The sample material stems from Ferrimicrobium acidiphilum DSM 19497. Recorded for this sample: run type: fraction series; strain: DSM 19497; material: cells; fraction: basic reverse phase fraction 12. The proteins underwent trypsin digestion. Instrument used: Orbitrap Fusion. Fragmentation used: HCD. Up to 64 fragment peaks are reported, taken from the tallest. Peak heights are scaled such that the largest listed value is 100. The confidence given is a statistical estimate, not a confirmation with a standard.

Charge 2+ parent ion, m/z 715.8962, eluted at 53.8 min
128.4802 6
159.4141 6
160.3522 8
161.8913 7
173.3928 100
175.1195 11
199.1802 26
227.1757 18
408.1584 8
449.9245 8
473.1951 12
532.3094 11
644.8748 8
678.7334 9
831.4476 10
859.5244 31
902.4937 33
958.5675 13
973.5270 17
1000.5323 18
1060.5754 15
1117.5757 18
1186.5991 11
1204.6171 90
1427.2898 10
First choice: ILSGSAADQ[Deamidated]LLSVR
How sure: fairly confident
Other candidates: nothing close
Mods: deamidation on Q9; Formula: C61H107N17O22; Theoretical neutral mass: 1429.7777 Da; Matched intensity: 49%; Backbone bonds with an ion: 7 of 13; Observed mass: 1429.778 Da; Residues whose order the peaks leave open: D8-V13
Ion assignments: y12 (1204.6171); y8 (902.4937); a2 (199.1802); y11 (1117.5757); b2 (227.1757); y9 (973.5270); y10 (1060.5754); y12-H2O (1186.5991); y1 (175.1195); y7 (831.4476)